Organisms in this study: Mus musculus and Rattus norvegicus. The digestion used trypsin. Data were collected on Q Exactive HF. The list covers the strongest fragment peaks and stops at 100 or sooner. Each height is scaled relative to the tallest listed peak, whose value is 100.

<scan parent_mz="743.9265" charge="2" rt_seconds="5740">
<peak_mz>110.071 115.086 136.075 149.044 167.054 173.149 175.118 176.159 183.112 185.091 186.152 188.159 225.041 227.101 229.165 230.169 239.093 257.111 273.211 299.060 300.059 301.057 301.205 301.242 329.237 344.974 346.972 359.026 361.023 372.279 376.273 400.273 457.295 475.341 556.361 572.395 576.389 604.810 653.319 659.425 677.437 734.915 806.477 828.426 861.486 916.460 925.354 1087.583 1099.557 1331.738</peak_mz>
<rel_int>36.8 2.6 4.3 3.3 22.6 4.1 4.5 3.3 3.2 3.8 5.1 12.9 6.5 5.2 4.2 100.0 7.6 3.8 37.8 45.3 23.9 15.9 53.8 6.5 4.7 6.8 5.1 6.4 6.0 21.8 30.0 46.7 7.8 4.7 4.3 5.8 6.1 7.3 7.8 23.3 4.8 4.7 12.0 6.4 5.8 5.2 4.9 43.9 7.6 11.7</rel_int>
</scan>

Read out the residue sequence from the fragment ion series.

Precursor m/z 743.9265 at 2+ works out to 1485.838 Da neutral mass.

y series, read from the C-terminus, starting from water plus a proton (19.018):
y1 376.273: +357.255 = K(+229.16)
y2 475.341: +99.068 = V
y3 572.395: +97.054 = P
y4 659.425: +87.030 = S
y6 861.486: +202.061 = a gap that may be A + M, or D + S (this step gives no order)
y8 1087.583: +226.097 = a gap that may be E + P (this step gives no order)
Last y ion to whole peptide (MH+): 399.26 = a gap that may be A + V, or G + L/I, after taking off the terminal +229.16 (this step gives no order)

Reading the b ions from the N-terminus, with a proton (1.007) as the start:
b1 301.205: +300.198 = A with the terminal +229.16
b2 400.273: +99.068 = V
b(n) 828.426: +428.153 = a gap, not read here

Putting the steps together: [TMT6plex]-AV{226.097}{202.061}SPVK[TMT6plex]. This is not a full sequence.

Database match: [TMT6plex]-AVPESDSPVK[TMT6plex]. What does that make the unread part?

PE weighs 226.095, for the gap of 226.097.
SD weighs 202.059, for the gap of 202.061.
Calculated mass 1485.844 Da; observed 1485.838 Da.

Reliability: very strong
Annotated peaks: intact tag at 230.169, b1 at 301.205, b2 at 400.273, y8 at 1087.583, a1 at 273.211, y1 at 376.273, y4 at 659.425, a2 at 372.279, b6 at 828.426, y3 at 572.395, y6 at 861.486, parent-H2O++ at 734.915, y2 at 475.341